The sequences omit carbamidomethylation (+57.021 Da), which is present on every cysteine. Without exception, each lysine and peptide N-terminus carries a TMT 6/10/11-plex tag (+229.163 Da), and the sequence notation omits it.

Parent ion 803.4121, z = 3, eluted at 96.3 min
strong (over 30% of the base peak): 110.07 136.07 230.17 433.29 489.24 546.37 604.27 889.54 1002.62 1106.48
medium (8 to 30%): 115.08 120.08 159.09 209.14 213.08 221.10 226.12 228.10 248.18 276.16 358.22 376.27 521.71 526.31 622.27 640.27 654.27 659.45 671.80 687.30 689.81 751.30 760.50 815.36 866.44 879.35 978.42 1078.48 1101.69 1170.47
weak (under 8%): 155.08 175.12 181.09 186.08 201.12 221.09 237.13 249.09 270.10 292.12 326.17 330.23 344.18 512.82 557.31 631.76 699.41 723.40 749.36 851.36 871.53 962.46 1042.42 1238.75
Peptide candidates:
- GSN[+0.9840]DM[+15.9949]QYQHVIETLIGK - fairly high
PTMs: deamidation on N3 and oxidation on M5; Theoretical neutral mass: 2407.2459 Da; Mass error: -13.0 ppm; Matched intensity: 71%; Backbone bonds with an ion: 14 of 16; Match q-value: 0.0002; Protein: T-complex protein 1 subunit epsilon (Cct5, P80316); Residues: 497-513; Protein's organism: Mus musculus; Observed mass: 2407.214 Da; Residues whose order the peaks leave open: G1-N3
Peak labels:
  376.27 y1
  433.29 y2
  546.37 y3
  659.45 y4
  330.23 y4++
  760.50 y5
  889.54 y6
  1002.62 y7
  1101.69 y8
  1238.75 y9
  489.24 b3
  604.27 b4
  751.30 b5
  879.35 b6
  1042.42 b7
  1170.47 b8
  654.27 b9++
  871.53 y6-H2O
  687.30 b5-CH4SO
  815.36 b6-CH4SO
  978.42 b7-CH4SO
  1106.48 b8-CH4SO
  851.36 a6
  209.14 int HV-CO
  237.13 int HV
  292.12 int QY
  326.17 int IET-H2O
  344.18 int IET
  110.07 imm H
  136.07 imm Y
  230.17 intact tag

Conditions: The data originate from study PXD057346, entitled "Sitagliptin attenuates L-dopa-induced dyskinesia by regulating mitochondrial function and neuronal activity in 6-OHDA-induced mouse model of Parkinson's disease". Origin (species): Mus musculus. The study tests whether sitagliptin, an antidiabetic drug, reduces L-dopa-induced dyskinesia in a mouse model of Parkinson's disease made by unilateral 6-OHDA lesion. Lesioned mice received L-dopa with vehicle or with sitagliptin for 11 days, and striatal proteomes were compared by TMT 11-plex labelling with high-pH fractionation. Conditions of this sample: run type: fraction series; material: striatum; mixed conditions: vehicle + L-dopa and sitagliptin + L-dopa; fraction: fraction 03. Enzymatic digestion was performed using trypsin. Run on Orbitrap Exploris 240, fragmented with HCD.